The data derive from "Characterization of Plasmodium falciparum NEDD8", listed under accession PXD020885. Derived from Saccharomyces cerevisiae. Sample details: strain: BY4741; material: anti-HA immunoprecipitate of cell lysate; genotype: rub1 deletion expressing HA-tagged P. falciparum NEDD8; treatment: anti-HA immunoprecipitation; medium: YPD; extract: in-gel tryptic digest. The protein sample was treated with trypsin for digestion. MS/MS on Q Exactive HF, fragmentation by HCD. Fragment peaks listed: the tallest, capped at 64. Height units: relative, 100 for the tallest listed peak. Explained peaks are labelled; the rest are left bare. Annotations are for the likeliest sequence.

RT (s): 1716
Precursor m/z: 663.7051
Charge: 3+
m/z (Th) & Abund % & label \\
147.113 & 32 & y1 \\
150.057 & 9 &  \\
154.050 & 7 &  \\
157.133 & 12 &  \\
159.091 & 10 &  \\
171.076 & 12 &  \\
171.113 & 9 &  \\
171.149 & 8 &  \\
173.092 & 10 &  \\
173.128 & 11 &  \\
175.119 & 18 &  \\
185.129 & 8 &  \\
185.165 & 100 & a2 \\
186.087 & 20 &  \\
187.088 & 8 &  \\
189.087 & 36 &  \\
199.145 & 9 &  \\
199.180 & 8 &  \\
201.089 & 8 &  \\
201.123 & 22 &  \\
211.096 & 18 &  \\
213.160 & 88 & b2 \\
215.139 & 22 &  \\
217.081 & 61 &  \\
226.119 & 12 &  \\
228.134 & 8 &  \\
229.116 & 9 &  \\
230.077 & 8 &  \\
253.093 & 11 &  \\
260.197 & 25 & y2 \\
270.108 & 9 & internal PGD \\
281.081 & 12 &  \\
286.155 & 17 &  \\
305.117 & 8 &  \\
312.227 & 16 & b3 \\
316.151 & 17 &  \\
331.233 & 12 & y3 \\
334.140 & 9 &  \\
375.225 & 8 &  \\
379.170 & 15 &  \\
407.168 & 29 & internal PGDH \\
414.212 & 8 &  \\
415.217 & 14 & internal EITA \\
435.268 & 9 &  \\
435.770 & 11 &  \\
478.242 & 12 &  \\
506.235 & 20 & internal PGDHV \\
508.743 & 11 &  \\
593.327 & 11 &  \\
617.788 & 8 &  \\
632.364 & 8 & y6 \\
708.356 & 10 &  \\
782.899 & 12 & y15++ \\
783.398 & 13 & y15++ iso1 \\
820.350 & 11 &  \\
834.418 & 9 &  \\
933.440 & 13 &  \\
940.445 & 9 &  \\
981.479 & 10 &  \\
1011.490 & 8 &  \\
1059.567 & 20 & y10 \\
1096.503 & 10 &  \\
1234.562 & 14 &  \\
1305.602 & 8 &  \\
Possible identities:
1. IVVLPGDHVGQEITAEAIK, 90%
Error: -0.4 ppm | Share of listed intensity explained: 39% | Backbone bonds with an ion: 8 of 18 | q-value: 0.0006 | Source protein: 3-isopropylmalate dehydrogenase (LEU2, P04173) | Residues: 7-25 | Taxon: Saccharomyces cerevisiae | Residues whose order the peaks leave open: I1-V2, P5-V9, G10-I13, T14-E16